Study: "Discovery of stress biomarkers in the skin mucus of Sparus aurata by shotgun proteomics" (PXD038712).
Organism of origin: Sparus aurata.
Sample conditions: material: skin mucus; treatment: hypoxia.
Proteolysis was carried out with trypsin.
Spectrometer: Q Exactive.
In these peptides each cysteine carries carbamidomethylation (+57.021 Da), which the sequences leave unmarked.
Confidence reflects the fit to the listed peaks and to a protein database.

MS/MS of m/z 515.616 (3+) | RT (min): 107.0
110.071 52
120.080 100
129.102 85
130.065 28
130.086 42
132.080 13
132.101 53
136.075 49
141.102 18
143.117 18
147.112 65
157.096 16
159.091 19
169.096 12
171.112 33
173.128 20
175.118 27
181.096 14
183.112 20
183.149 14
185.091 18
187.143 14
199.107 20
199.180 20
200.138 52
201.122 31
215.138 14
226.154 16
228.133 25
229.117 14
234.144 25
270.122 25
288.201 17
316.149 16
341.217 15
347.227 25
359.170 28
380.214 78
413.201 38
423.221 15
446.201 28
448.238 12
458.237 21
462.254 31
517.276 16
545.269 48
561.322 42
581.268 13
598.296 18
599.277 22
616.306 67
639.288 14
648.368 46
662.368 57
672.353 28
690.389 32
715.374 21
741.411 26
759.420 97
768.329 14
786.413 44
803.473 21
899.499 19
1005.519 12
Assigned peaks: 120.080 (imm. F), 129.102 (y1-H2O), 130.086 (y1-NH3), 141.102 (internal AP-CO), 143.117 (internal VA-CO), 147.112 (y1), 157.096 (a2), 169.096 (internal AP), 171.112 (internal VA), 173.128 (internal TV-CO), 181.096 (internal PT-H2O), 183.112 (internal TV-H2O), 185.091 (b2), 199.107 (internal PT), 201.122 (internal TV), 229.117 (internal DL), 234.144 (y2), 316.149 (internal TVD), 341.217 (internal VAVA), 347.227 (y3), 359.170 (internal PFN), 380.214 (y7++), 413.201 (internal PTVD), 446.201 (b4), 458.237 (internal PFNV), 462.254 (y4), 517.276 (a5), 545.269 (b5), 561.322 (y5), 598.296 (b6-H2O), 599.277 (b6-NH3), 616.306 (b6), 662.368 (y6), 715.374 (b7), 741.411 (y7-H2O), 759.420 (y7), 786.413 (b8)
Proposed sequence: SPFNVAVAPTVDLSK - near certain, 99%
Monoisotopic mass: 1543.8246 Da
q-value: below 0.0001
From protein: Filamin A (flna, A0A671TIY6)
Species: Sparus aurata
Measured neutral mass: 1543.826 Da